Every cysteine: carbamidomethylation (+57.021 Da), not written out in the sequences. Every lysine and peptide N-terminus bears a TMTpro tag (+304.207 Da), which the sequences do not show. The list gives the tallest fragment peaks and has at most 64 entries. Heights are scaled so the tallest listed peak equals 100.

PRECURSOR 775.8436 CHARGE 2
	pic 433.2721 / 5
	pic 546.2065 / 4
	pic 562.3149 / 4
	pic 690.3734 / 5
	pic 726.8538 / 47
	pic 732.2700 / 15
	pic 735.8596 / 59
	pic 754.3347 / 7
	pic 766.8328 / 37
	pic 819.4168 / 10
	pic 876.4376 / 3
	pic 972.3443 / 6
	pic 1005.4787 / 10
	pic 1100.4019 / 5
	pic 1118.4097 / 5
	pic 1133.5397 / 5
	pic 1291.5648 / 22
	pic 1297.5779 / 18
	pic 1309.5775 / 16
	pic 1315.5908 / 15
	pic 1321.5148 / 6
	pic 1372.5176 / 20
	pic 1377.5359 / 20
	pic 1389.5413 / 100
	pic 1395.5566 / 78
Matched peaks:
m/z 546.2065: y3 +QY(+79.97)R
m/z 732.2700: y5 +GE
m/z 1118.4097: y8 +EQE
m/z 433.2721: b1 +Q
m/z 562.3149: b2 +E
m/z 690.3734: b3 +Q
m/z 819.4168: b4 +E
m/z 876.4376: b5 +G
m/z 1005.4787: b6 +E
m/z 1133.5397: b7 +Q
m/z 972.3443: y7-NH3
m/z 1100.4019: y8-H2O
m/z 726.8538: parent-H3PO4^2+
m/z 766.8328: parent-H2O^2+
Peptide candidates:
#1 QEQEGEQY(+79.97)R: 0.99
Mass error: -0.5 ppm; Explained intensity: 31%; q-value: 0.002; Measured neutral mass: 1549.673 Da

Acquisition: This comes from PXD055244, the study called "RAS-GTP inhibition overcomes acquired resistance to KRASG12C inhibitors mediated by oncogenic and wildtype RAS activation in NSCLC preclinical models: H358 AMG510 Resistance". In terms of species, the sample is from Homo sapiens. Sample conditions: strain: NCI-H358; material: cells; mixed: parental and AMG510-resistant cells, untreated or AMG510-treated, 3 replicates each. Enzymatic digestion was performed using trypsin. For these measurements the instrument was Q Exactive.